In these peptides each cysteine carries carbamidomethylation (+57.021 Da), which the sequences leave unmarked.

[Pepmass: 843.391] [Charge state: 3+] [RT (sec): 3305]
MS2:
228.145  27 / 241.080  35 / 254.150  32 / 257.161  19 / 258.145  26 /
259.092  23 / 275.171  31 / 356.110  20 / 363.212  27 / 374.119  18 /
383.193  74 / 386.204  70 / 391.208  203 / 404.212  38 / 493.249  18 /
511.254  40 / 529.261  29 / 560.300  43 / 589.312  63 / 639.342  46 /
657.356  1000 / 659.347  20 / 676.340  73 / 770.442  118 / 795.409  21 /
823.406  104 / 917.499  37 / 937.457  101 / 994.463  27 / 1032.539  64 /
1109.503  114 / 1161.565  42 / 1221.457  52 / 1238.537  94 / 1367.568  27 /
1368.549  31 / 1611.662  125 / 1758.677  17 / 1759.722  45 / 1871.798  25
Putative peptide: RAYPTSFNGDEEEDFIPGVEQK
Probability correct: 99%
Runners-up: none close
Mods: none
Calculated monoisotopic mass: 2527.1503 Da
Explained intensity: 93%
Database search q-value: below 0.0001
Source protein: Glycogen [starch] synthase (SMACR_06646, A0A8S8ZZL8)
Protein positions: 605-626
Measured neutral mass: 2527.151 Da
Order not fixed by the main ion series: R1-A2, P4-T5, G18-V19, Q21-K22
Assigned peaks:
ion	m/z
b2	228.145
EE-H2O internal	241.080
PGV internal	254.150
y2-H2O	257.161
y2-NH3	258.145
EE internal	259.092
y2	275.171
DEE-H2O internal	356.110
a3	363.212
DEE internal	374.119
PGVE internal	383.193
y3-H2O	386.204
b3	391.208
y3	404.212
PGVEQ internal	511.254
y5	560.300
b5	589.312
y6-H2O	639.342
y6	657.356
b6	676.340
y7	770.442
a7	795.409
b7	823.406
y8	917.499
b8	937.457
b9	994.463
y9	1032.539
b10	1109.503
y10	1161.565
b11	1238.537
b12	1367.568
b14	1611.662
b16	1871.798

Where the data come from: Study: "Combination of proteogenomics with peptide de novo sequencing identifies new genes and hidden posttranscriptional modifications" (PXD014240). Sample species: Sordaria macrospora. Experimental condition: strain: R19027 (wild type); genotype: wild type; genome: PRJNA391581; material: mycelium; time: 7 days; medium: BMM liquid medium; method: trypsin digestion, pH 8. Digested with trypsin.